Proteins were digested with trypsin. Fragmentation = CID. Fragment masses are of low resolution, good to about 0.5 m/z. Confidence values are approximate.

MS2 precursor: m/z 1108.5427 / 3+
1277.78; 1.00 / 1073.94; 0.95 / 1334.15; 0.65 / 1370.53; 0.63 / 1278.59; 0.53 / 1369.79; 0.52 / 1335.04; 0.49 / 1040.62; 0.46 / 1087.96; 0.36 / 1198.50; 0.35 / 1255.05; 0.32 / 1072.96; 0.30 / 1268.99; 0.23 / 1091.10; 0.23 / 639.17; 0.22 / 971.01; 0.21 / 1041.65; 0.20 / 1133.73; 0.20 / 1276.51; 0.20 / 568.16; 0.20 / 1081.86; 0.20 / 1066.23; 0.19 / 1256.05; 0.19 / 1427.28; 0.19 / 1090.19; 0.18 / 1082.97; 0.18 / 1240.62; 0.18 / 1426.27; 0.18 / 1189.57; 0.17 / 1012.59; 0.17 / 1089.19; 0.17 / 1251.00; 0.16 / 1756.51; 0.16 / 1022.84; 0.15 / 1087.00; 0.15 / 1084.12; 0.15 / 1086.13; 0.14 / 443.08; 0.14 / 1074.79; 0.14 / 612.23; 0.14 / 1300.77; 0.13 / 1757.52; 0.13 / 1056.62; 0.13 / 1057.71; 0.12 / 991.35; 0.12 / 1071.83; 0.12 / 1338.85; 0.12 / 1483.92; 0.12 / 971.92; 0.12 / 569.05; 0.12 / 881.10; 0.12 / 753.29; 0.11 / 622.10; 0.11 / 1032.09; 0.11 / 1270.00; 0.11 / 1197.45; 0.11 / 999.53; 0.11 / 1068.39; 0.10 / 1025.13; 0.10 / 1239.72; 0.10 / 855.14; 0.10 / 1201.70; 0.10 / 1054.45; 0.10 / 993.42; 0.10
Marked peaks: 612.23 y6; 753.29 b8-NH3; 881.10 y16++; 1040.62 y19++; 1056.62 b19-H2O++; 1081.86 y10; 1133.73 y20++; 1197.45 y21++; 1277.78 y22++; 1334.15 y23++; 1369.79 y24++; 1426.27 y25++
Possible peptides: {"ETGANLAIC[Carbamidomethyl]QWGFDDEANHLLLQN[Deamidated]GLPAVR": 0.35}
Observed mass: 3322.606 Da